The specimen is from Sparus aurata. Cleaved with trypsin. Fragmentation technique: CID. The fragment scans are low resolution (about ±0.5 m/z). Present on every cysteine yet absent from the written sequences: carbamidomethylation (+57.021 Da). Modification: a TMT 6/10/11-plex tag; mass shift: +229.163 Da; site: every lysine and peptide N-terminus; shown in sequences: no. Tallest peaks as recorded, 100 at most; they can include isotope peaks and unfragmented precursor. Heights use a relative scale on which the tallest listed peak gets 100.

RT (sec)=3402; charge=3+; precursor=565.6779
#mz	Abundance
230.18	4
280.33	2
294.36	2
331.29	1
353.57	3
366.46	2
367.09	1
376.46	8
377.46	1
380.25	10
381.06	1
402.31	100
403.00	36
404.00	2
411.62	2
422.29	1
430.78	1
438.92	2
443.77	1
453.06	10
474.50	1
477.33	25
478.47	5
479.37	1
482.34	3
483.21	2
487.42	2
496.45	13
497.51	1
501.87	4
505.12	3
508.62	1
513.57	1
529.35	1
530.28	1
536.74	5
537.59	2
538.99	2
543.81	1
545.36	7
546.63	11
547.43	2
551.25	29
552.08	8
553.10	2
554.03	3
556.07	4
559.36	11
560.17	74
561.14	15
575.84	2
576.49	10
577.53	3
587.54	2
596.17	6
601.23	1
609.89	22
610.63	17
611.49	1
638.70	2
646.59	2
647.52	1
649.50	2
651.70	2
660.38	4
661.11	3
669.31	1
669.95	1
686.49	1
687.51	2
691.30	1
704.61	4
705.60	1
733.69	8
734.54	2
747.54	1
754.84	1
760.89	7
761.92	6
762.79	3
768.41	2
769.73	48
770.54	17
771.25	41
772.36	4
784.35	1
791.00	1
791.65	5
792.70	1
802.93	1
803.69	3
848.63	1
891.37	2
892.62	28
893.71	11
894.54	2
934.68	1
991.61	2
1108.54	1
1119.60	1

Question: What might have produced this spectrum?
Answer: {"KTDTSQVTK": "firm"}

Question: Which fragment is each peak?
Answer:
- b3++, 402.31
- b6-H2O++, 551.25
- y6+, 892.62
- y2+, 477.33
- b7++, 609.89
- b5++, 496.45
- y6+ iso1, 893.71
- y3-NH3+ or a1+, 559.36
- b4++, 453.06
- y3+, 576.49
- y1+, 376.46
- y2+ iso1, 478.47
- y5+, 791.65
- y4+, 704.61
- y3+ iso1, 577.53
- b3+, 803.69
- b1++, 294.36
- y5+ iso1, 792.70
- y4+ iso1, 705.60
- y1+ iso1, 377.46

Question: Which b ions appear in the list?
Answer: b1, b3, b4, b5 and b7.